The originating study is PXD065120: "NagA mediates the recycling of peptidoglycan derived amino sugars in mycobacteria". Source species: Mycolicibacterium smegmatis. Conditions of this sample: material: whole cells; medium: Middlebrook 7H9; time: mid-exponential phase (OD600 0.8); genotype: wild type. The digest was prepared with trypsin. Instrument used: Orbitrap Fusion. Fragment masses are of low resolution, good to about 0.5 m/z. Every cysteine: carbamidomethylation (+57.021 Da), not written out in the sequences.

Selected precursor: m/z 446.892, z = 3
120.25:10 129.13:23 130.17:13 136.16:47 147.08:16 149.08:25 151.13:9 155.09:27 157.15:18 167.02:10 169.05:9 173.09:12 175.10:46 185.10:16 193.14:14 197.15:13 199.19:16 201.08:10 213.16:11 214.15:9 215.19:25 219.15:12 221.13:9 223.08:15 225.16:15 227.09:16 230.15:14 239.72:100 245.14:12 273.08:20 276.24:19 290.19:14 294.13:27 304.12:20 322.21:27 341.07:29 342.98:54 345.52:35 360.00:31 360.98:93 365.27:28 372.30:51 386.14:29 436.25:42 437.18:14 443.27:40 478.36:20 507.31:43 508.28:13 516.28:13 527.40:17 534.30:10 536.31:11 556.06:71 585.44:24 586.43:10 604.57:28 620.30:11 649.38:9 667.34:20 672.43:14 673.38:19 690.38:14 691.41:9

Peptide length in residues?
Its length is 11 residues.

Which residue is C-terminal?
R = arginine.

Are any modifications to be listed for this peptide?
Negative.

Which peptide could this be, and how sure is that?
MPGYTVPDFRR
ID confidence: high

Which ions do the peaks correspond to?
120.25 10 Imm-F
129.13 23 none
130.17 13 none
136.16 47 Imm-Y
147.08 16 none
149.08 25 none
151.13 9 none
155.09 27 none
157.15 18 none
167.02 10 none
169.05 9 none
173.09 12 none
175.10 46 y1
185.10 16 none
193.14 14 none
197.15 13 none
199.19 16 none
201.08 10 a2
213.16 11 none
214.15 9 none
215.19 25 none
219.15 12 none
221.13 9 none
223.08 15 none
225.16 15 none
227.09 16 none
230.15 14 none
239.72 100 y3++
245.14 12 none
273.08 20 none
276.24 19 none
290.19 14 none
294.13 27 none
304.12 20 none
322.21 27 none
341.07 29 none
342.98 54 none
345.52 35 y5++
360.00 31 none
360.98 93 none
365.27 28 none
372.30 51 none
386.14 29 none
436.25 42 none
437.18 14 none
443.27 40 none
478.36 20 y3
507.31 43 none
508.28 13 none
516.28 13 none
527.40 17 y8++
534.30 10 none
536.31 11 none
556.06 71 y9++
585.44 24 none
586.43 10 none
604.57 28 y10++
620.30 11 none
649.38 9 b6
667.34 20 none
672.43 14 none
673.38 19 none
690.38 14 y5
691.41 9 none

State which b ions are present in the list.
b6.